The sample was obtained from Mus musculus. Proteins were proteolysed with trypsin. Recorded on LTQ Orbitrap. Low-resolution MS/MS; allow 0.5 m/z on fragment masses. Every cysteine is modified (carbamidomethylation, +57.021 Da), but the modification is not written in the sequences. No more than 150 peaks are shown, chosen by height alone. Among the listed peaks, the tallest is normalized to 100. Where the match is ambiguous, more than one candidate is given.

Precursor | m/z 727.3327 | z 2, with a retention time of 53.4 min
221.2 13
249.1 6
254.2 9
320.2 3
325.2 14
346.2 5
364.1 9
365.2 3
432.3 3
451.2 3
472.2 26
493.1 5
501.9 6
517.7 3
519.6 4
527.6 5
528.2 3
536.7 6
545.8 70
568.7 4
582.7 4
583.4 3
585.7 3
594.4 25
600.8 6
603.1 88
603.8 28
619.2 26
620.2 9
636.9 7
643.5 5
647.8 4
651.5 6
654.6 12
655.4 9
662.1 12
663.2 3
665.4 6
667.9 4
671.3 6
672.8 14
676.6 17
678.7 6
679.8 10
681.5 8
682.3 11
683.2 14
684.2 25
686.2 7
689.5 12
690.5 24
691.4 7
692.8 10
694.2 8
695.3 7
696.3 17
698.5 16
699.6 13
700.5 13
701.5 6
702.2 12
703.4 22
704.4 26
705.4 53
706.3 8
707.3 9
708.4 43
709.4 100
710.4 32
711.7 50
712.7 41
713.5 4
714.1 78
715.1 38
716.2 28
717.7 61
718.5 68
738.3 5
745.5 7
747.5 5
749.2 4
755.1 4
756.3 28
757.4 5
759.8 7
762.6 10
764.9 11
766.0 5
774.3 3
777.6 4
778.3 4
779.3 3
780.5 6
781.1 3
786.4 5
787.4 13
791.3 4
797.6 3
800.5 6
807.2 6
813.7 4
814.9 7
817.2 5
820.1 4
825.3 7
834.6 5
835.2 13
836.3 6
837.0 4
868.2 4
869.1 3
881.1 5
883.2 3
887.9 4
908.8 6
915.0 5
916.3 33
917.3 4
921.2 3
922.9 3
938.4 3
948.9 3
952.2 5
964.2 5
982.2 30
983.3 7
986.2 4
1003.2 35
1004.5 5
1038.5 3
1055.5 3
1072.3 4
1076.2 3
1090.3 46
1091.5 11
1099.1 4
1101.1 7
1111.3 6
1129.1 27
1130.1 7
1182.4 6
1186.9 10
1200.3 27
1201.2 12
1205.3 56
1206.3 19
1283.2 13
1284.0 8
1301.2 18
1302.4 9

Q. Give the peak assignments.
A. 254.2 -> y2, 325.2 -> y3, 472.2 -> y4, 619.2 -> y5, 756.3 -> y6, 916.3 -> y7, 1003.2 -> y8, 1090.3 -> y9, 545.8 -> y9(2+), 1205.3 -> y10, 603.1 -> y10(2+), 676.6 -> y11(2+), 364.1 -> b3, 835.2 -> b7, 982.2 -> b8, 1129.1 -> b9, 1200.3 -> b10, 1301.2 -> b11, 738.3 -> y6-H2O, 1072.3 -> y9-H2O, 964.2 -> b8-H2O, 1111.3 -> b9-H2O, 1182.4 -> b10-H2O, 1283.2 -> b11-H2O, 718.5 -> precursor-H2O(2+), 365.2 -> b3 iso1, 620.2 -> y5 iso1, 757.4 -> y6 iso1, 836.3 -> b7 iso1, 917.3 -> y7 iso1, 983.3 -> b8 iso1, 1091.5 -> y9 iso1, 1130.1 -> b9 iso1, 1201.2 -> b10 iso1, 1206.3 -> y10 iso1, 1302.4 -> b11 iso1

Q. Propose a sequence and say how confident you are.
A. TFDSSCHFFATK[Label:13C(6)]
Confidence in the match: confident

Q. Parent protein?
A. SPARC (Sparc, P07214), residues 117 to 128.

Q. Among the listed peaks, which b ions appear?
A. b3, b7, b8, b9, b10 and b11.

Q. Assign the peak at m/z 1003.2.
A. m/z 1003.2 represents y8, namely the last 8 residues (SCHFFATK), charge 1+.

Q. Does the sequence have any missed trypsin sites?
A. None present.